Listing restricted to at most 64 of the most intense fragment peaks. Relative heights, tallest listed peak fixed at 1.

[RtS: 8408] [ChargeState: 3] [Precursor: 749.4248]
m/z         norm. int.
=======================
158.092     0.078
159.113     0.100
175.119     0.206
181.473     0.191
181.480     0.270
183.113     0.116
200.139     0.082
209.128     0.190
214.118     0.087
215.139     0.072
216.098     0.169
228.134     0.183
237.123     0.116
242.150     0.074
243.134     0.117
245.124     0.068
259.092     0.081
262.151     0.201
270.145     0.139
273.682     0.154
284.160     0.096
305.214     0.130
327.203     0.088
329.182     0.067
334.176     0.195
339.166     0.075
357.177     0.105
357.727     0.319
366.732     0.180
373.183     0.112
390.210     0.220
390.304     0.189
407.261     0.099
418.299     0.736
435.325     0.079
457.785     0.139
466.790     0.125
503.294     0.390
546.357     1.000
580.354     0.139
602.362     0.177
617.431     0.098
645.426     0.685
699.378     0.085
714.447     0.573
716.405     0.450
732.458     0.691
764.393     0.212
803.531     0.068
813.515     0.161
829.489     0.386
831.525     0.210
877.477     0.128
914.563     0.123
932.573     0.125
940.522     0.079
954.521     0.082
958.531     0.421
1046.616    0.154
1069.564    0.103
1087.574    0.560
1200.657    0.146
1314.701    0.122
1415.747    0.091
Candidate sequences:
- (tmtpro)-IQVSVTNLEELNVIQSR: almost certain, 99%
Mods: a TMTpro tag on the N-terminus | Molecular formula: C91[13C]7H169N25[15N]2O32 | Bond coverage: 16 of 16 | Organism: Mus musculus
Labelled peaks: 158.092 = y1-NH3+; 175.119 = y1+; 200.139 = internal-QV-CO; 214.118 = internal-NV; 215.139 = internal-LE-CO; 216.098 = internal-TN; 228.134 = internal-QV; 242.150 = internal-IQ; 243.134 = internal-LE; 245.124 = y2-NH3+; 259.092 = internal-EE; 262.151 = y2+; 305.214 = whole tag; 327.203 = internal-LNV; 329.182 = internal-TNL; 339.166 = internal-NLE-H2O; 357.177 = internal-NLE; 373.183 = y3-NH3+; 390.210 = y3+; 390.304 = a1+; 418.299 = b1+; 503.294 = y4+; 546.357 = b2+; 602.362 = y5+; 617.431 = a3+; 645.426 = b3+; 699.378 = y6-NH3+; 714.447 = b4-H2O+; 716.405 = y6+; 732.458 = b4+; 803.531 = a5+; 813.515 = b5-H2O+; 829.489 = y7+; 831.525 = b5+; 914.563 = b6-H2O+; 932.573 = b6+; 940.522 = y8-H2O+; 958.531 = y8+; 1046.616 = b7+; 1069.564 = y9-H2O+; 1087.574 = y9+; 1200.657 = y10+; 1314.701 = y11+; 1415.747 = y12+

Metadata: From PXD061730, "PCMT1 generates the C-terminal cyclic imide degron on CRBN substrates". The study covers Homo sapiens and Mus musculus. Sample details: run type: fraction series; material: hippocampus; tmt channels: wild type and Crbn knockout mice (4 each); fraction: 14. The digesting enzyme was trypsin. The mass spectrometer used was Orbitrap Eclipse, with HCD as the fragmentation method.